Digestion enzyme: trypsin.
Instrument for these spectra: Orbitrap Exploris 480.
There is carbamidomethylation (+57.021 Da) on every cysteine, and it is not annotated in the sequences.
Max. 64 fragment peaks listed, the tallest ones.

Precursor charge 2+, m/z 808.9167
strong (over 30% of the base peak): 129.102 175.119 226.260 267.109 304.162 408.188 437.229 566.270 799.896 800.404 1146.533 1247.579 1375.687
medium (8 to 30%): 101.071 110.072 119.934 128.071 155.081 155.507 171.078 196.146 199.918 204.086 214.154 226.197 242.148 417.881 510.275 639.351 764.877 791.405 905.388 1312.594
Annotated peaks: 101.071 [a1]; 175.119 [y1]; 214.154 [a2]; 242.148 [b2]; 304.162 [y2]; 799.896 [precursor-H2O++]; 800.404 [precursor-NH3++]; 905.388 [y7]; 1146.533 [y9]; 1247.579 [y10]; 1375.687 [y11]
Sequence: QIKTQIEQTNEER
Confidence: high
PTMs: none; Molecular formula: C66H113N21O26; Calculated mass: 1615.8166 Da; Matched intensity: 39%; Backbone bonds with an ion: 6 of 12; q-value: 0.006